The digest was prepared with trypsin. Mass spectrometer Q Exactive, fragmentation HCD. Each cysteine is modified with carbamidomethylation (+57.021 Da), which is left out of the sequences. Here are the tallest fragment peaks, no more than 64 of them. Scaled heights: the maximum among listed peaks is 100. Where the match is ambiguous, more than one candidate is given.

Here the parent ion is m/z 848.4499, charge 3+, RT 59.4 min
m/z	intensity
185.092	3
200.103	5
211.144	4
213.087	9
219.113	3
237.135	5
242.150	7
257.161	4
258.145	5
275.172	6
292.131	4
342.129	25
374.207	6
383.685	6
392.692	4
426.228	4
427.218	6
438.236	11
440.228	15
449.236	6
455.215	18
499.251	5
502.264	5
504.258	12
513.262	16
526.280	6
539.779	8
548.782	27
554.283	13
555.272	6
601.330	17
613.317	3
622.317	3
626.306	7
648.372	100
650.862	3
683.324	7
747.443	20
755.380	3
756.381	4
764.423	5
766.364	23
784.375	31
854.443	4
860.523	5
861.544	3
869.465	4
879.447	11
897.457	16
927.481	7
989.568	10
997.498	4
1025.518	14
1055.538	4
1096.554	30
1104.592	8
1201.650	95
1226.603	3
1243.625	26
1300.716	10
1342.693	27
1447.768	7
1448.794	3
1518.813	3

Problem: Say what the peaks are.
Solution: 275.172 = y2+ +QK, 438.236 = y3+ +Y, 648.372 = y5+ +PL, 747.443 = y6+ +V, 860.523 = y7+ +I, 989.568 = y8+ +E, 1104.592 = y9+ +D, 1201.650 = y10+ +P, 601.330 = y10++, 1300.716 = y11+ +V, 650.862 = y11++, 1518.813 = y13+ +AF, 237.135 = b2+ +VH, 555.272 = b6+, 626.306 = b7+ +A, 683.324 = b8+ +G, 784.375 = b9+ +T, 392.692 = b9++, 897.457 = b10+ +I, 449.236 = b10++, 1025.518 = b11+ +Q, 513.262 = b11++, 1096.554 = b12+ +A, 548.782 = b12++, 1243.625 = b13+ +F, 622.317 = b13++, 1342.693 = b14+ +V, 257.161 = y2-H2O+, 258.145 = y2-NH3+, 766.364 = b9-H2O+, 383.685 = b9-H2O++, 879.447 = b10-H2O+, 440.228 = b10-H2O++, 504.258 = b11-H2O++, 539.779 = b12-H2O++, 1226.603 = b13-NH3+, 756.381 = a9+, 869.465 = a10+, 185.092 = internal PD-CO, 200.103 = internal QA, 211.144 = internal PL, 213.087 = internal PD, 219.113 = internal FA, 242.150 = internal IQ, 292.131 = internal YQ, 342.129 = internal PDE, 374.207 = internal PLY, 455.215 = internal PDEI, 502.264 = internal PLYQ, 554.283 = internal PDEIV

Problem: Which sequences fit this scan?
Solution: VHGGGFAGTIQAFVPDEIVPLYQK
Reliability: 99%
Alternatives: -

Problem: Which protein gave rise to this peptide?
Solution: GHMP kinase, N-terminal domain protein (ANACAC_01002, B0MBI1, Anaerostipes caccae), residues 378 to 401.

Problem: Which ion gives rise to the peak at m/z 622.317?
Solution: The signal at m/z 622.317 corresponds to b13++, namely the first 13 residues (VHGGGFAGTIQAF), charge 2+.

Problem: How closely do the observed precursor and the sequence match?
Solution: The error is +2.3 ppm, given a calculated m/z of 848.4479.

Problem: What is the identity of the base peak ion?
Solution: The peak at m/z 648.372 is y5+: the last 5 residues (PLYQK), charge 1+.